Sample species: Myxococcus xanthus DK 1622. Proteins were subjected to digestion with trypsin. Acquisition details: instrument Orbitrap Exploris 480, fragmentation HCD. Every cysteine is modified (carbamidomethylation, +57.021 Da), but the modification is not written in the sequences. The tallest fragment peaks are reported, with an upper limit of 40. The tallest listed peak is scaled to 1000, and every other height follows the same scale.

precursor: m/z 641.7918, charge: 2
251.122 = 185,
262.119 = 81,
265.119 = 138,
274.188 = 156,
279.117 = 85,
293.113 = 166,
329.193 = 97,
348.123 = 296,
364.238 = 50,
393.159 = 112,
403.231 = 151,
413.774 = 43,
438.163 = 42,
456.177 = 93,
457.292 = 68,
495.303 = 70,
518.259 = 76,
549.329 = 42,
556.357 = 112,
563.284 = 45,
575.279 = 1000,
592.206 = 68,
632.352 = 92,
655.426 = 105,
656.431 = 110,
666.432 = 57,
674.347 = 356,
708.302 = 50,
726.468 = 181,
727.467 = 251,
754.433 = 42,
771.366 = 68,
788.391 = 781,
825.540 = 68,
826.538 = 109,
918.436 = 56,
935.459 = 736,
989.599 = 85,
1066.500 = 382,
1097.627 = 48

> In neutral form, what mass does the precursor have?
The value is 1281.569 Da, the product of (m/z − 1.00728) and 2.

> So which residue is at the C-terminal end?
R (arginine).

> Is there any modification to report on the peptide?
Nope.

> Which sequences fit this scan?
SEMFNVGDEVR, 99%

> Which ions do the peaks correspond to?
ion	m/z
y5	575.279
y7	788.391
y8	935.459
y9	1066.500
y6	674.347
b3	348.123
MF-CO internal	251.122
y2	274.188
y3	403.231
MFN internal	393.159
MF internal	279.117
FN internal	262.119
y4	518.259
y7-NH3	771.366
b5-NH3	592.206
y8-NH3	918.436
b6	708.302

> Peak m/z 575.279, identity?
For m/z 575.279, the assignment is y5: the last 5 residues (GDEVR), charge 1+.

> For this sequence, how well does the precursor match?
The error is +2.4 ppm relative to the theoretical m/z of 641.7903.